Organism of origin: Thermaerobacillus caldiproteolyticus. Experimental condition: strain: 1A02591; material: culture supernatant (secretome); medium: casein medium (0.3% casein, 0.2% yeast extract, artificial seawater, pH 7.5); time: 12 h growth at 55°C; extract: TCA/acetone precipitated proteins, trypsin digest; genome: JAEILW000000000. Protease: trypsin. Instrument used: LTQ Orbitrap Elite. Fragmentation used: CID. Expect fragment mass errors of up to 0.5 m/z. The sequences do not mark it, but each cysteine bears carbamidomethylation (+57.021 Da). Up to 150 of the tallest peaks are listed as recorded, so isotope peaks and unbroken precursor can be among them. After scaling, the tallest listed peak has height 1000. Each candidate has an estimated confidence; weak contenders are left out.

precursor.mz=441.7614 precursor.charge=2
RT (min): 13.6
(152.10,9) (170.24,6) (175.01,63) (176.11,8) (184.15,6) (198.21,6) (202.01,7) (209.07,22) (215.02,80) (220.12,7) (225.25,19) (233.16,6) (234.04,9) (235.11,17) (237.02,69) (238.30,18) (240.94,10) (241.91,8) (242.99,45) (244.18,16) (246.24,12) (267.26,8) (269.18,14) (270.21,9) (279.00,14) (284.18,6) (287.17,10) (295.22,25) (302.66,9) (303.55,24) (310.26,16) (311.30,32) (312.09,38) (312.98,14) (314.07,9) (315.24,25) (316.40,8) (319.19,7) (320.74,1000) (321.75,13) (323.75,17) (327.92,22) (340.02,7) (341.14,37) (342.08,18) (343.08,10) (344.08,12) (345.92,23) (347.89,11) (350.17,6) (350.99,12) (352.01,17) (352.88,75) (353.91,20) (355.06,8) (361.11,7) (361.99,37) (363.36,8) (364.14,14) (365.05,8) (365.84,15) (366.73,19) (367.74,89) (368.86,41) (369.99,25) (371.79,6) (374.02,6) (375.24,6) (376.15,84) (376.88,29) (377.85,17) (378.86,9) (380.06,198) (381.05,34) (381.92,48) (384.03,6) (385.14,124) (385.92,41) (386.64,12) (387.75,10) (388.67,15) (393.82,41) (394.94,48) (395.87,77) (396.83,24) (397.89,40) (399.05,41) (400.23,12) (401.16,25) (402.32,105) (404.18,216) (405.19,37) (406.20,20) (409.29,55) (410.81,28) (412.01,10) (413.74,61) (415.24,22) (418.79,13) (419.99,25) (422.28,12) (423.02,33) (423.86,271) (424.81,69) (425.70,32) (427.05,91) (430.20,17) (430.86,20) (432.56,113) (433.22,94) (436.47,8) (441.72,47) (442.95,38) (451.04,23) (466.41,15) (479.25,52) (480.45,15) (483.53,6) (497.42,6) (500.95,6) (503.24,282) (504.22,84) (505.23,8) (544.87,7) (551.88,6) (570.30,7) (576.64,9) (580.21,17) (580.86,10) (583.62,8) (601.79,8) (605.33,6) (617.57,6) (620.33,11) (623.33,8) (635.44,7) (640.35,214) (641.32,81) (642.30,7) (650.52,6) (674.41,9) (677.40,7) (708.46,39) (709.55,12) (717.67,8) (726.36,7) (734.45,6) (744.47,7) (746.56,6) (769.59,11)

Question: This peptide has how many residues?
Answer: It has 7 residues.

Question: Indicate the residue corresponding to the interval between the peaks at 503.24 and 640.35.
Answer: A difference of 137.11 is observed; it matches histidine (H), residue mass 137.06.

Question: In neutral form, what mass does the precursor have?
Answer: 881.508 Da, from (m/z − 1.00728) × 2.

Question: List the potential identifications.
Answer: LEHVTKR
Assignment confidence: secure, 99%
Alternatives: n/a

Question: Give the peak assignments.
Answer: 175.01 y1, 215.02 a2, 242.99 b2, 320.74 y5++, 376.15 y6-H2O++, 380.06 b3, 381.05 b3 iso1, 385.14 y6++, 404.18 y3, 405.19 y3 iso1, 432.56 prec-H2O++, 479.25 b4, 503.24 y4, 504.22 y4 iso1, 640.35 y5, 641.32 y5 iso1, 708.46 b6, 709.55 b6 iso1

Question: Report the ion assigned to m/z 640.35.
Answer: The signal at m/z 640.35 is annotated y5: the last 5 residues (HVTKR), charge 1+.

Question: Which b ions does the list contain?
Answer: b2, b3, b4 and b6.

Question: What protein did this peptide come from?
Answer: ABC-2 type transport system ATP-binding protein (HNR31_001564, A0A7W0BYB8), residues 5 to 11.